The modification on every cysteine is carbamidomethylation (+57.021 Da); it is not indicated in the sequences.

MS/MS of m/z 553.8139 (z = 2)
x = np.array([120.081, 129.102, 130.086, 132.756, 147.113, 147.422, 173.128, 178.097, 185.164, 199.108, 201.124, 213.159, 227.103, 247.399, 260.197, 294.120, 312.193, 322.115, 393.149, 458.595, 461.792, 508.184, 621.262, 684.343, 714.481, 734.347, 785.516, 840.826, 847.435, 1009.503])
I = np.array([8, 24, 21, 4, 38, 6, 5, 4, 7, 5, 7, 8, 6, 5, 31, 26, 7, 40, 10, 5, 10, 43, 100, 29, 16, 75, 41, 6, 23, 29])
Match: SN[Ammonia-loss]HADLLILK
Assignment confidence: likely, 75%
Competing matches: none of these - long shot, 25%
Precursor neutral mass: 1105.613 Da
Interpreted peaks: 129.102 y(1)-H2O | 130.086 y(1)-NH3 | 147.113 y(1) | 260.197 y(2) | 294.120 a(3) | 322.115 b(3) | 393.149 b(4) | 461.792 y(8)++ | 508.184 b(5) | 621.262 b(6) | 714.481 y(6) | 734.347 b(7) | 785.516 y(7) | 847.435 b(8)

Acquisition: The study covers Spodoptera frugiperda and Trichoplusia ni. Experimental condition: strain: High Five; material: cells; extract: tryptic peptides, high pH reversed-phase prefractionated; method: MaxQuant Andromeda peak list, HCD FTMS. The enzyme used for digestion was trypsin. The peak lists were processed by MaxQuant, which moves fragments of known charge to their 1+ m/z.